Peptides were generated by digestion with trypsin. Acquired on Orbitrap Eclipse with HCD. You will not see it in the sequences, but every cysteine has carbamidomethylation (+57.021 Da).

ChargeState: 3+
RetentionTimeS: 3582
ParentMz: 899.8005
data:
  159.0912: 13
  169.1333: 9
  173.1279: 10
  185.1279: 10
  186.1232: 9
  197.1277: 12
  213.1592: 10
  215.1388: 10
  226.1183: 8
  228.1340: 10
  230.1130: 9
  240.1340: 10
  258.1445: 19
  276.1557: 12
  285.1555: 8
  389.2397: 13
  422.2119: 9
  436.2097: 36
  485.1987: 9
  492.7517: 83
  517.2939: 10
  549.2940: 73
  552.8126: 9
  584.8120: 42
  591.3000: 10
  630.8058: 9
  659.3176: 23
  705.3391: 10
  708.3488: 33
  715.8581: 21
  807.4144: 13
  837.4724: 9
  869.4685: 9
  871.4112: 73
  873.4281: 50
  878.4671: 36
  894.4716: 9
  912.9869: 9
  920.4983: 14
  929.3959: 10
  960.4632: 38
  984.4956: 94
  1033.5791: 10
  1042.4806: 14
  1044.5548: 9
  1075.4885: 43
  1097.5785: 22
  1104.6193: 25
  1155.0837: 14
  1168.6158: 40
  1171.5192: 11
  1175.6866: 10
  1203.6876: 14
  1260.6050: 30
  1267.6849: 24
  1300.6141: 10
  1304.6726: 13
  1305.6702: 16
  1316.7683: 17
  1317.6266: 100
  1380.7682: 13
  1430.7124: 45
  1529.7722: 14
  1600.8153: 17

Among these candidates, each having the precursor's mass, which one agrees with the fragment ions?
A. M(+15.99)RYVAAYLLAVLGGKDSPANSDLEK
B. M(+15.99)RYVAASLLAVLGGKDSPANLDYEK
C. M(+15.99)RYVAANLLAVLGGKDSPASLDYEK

A fits best. Counting the matched b and y ions gives 29 for A, 2 for B and 2 for C.

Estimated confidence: 99%
Peak labels: 276.1557 [y2] | 389.2397 [y3] | 591.3000 [y5] | 705.3391 [y6] | 873.4281 [y8] | 960.4632 [y9] | 1075.4885 [y10] | 1260.6050 [y12] | 630.8058 [y12^2] | 1317.6266 [y13] | 659.3176 [y13^2] | 1430.7124 [y14] | 715.8581 [y14^2] | 1529.7722 [y15] | 1600.8153 [y16] | 708.3488 [b6] | 871.4112 [b7] | 436.2097 [b7^2] | 984.4956 [b8] | 492.7517 [b8^2] | 1097.5785 [b9] | 549.2940 [b9^2] | 1168.6158 [b10] | 584.8120 [b10^2] | 1267.6849 [b11] | 1380.7682 [b12] | 869.4685 [b16^2] | 912.9869 [b17^2] | 1155.0837 [b22^2] | 258.1445 [y2-18] | 807.4144 [b7-64] | 920.4983 [b8-64] | 1033.5791 [b9-64] | 1104.6193 [b10-64] | 1203.6876 [b11-64] | 1316.7683 [b12-64] | 878.4671 [prec-64^3] | 185.1279 [internal LA] | 186.1232 [internal GK] | 213.1592 [internal VL] | 228.1340 [internal LGG] | 485.1987 [internal PANSD]